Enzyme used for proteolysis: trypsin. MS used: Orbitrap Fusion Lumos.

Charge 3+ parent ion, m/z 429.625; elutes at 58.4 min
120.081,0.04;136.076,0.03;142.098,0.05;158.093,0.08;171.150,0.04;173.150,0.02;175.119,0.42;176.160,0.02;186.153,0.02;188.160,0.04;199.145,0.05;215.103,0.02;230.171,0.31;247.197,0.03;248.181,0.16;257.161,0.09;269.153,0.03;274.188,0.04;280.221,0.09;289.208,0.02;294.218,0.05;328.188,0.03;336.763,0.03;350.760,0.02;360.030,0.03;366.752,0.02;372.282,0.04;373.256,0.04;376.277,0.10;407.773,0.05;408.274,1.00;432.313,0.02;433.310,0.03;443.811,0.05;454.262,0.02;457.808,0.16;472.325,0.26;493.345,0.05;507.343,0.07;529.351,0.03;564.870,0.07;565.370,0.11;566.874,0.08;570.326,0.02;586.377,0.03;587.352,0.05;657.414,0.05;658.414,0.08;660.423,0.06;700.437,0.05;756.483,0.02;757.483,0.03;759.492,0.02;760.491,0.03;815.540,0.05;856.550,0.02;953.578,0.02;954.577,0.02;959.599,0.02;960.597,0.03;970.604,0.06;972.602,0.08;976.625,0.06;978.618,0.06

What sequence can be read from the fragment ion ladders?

Charge 3+ and m/z 429.625 put the neutral mass of the precursor at 1285.853 Da.

Start at 19.018 (water plus a proton) and follow the y series from the C-terminus:
y1 175.119: +156.101 = R
y2 274.188: +99.069 = V
y3 373.256: +99.068 = V
y4 472.325: +99.069 = V
y5 587.352: +115.027 = D
y6 700.437: +113.085 = L/I
Between the last y ion and the whole peptide (MH+): 586.42 = K(+229.16) with the terminal +229.16

The matched peptide is [+229.1629]-K[+229.1629]LDVVVR, calculated mass 1285.849 Da. The mass differences alone cannot distinguish L from I.

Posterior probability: 99%
Annotation: y1-NH3 at 158.093, VV-CO internal at 171.150, y1 at 175.119, VV internal at 199.145, DV internal at 215.103, tag ion at 230.171, y2-NH3 at 257.161, y2 at 274.188, b1++ at 294.218, LDV internal at 328.188, b2++ at 350.760, y3 at 373.256, b3++ at 408.274, b4++ at 457.808, y4 at 472.325, b5++ at 507.343, y5-NH3 at 570.326, y5 at 587.352, y6 at 700.437, b3 at 815.540